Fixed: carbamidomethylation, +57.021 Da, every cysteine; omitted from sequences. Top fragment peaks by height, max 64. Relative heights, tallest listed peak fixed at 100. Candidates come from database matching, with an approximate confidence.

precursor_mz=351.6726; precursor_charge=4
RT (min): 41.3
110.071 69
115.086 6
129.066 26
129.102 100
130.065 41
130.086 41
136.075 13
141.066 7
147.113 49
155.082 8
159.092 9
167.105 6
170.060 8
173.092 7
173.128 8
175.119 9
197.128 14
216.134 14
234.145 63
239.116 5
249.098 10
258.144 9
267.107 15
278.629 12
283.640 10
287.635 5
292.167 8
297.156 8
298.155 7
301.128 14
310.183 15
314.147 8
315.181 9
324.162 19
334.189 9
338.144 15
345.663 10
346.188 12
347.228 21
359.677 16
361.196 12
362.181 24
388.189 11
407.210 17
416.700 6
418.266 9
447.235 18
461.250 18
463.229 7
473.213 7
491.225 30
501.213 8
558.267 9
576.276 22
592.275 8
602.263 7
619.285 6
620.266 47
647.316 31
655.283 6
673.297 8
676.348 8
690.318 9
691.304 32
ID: KWEQGGAAEHYK, probability 99%
Modifications: none
Molecular formula: C63H90N18O19
Mass error: -1.2 ppm
Residues the ladder does not order: K1-W2, E3-Q4, H10-Y11
Fragment ions:
110.071	Imm-H
129.102	y1-H2O
130.086	y1-NH3
136.075	Imm-Y
147.113	y1
159.092	Imm-W
292.167	y2-H2O
298.155	b2-NH3
314.147	int(QGGA)
315.181	b2
324.162	y5^2
338.144	int(AEH)
359.677	y6^2
388.189	y7^2
416.700	y8^2
447.235	y3
558.267	y4-H2O
576.276	y4
647.316	y5

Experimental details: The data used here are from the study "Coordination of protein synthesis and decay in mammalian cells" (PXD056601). Species sampled: Mus musculus. Digestion: trypsin. The peptide ions were fragmented by HCD; the mass spectrometer was Orbitrap Exploris 480.